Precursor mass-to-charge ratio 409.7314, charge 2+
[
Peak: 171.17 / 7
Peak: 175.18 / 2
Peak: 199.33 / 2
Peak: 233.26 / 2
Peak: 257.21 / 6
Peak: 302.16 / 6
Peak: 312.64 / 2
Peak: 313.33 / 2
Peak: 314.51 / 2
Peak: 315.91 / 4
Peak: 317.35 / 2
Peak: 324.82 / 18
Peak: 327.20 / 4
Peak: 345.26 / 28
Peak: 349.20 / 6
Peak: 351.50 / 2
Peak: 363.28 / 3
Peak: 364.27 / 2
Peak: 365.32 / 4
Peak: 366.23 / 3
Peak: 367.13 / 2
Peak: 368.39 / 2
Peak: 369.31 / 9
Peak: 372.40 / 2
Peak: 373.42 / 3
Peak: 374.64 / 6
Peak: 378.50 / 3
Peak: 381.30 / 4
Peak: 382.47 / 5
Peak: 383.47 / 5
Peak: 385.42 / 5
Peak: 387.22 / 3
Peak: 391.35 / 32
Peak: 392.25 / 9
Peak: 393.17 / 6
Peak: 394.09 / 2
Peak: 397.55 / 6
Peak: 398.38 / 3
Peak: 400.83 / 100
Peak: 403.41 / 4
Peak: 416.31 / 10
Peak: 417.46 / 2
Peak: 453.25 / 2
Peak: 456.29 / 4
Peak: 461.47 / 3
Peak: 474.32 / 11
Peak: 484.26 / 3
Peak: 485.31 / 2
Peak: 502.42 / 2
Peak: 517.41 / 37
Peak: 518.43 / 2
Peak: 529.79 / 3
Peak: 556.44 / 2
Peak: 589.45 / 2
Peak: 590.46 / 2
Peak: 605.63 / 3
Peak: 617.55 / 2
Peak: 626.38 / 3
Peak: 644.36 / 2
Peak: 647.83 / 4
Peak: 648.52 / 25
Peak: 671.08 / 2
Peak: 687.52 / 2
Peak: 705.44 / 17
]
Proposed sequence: LGMTAGIR 99%
Elemental formula: C34H63N11O10S
Calculated mass: 817.4480 Da
Error: +0.3 ppm
Bond coverage: 6 of 7
Protein match: Fructose-bisphosphate aldolase (SAMN02745229_02846, A0A1M5ZZD1)
Species: Butyrivibrio fibrisolvens
Peak identities:
171.17,b2
175.18,y1
302.16,b3
324.82,y6++
345.26,y3
400.83,precursor-H2O++
416.31,y4
417.46,y4 M+1
456.29,b5-H2O
474.32,b5
517.41,y5
518.43,y5 M+1
626.38,b7-H2O
644.36,b7
648.52,y6
705.44,y7

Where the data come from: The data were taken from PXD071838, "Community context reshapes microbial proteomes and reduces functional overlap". Seven gut bacterial species were grown in YCFA medium with wheat straw fiber or fructose as single cultures, pairwise cultures and four-member consortia to test how community partners reshape each species' proteome. Cell pellets and culture supernatants were profiled by GeLC-MS/MS or fractionated shotgun proteomics. Pellets sonicated, supernatant proteins enriched with StrataClean beads; SDS-PAGE lanes cut and in-gel digested (pairwise pellets: S-Trap plus basic pH RP fractionation). C18 nanoLC 100 min gradient, CID on LTQ Orbitrap, Orbitrap Velos Pro or Orbitrap Elite. The digesting enzyme was trypsin. Which fragmentation method? CID. The fragment scans are low resolution (about ±0.5 m/z).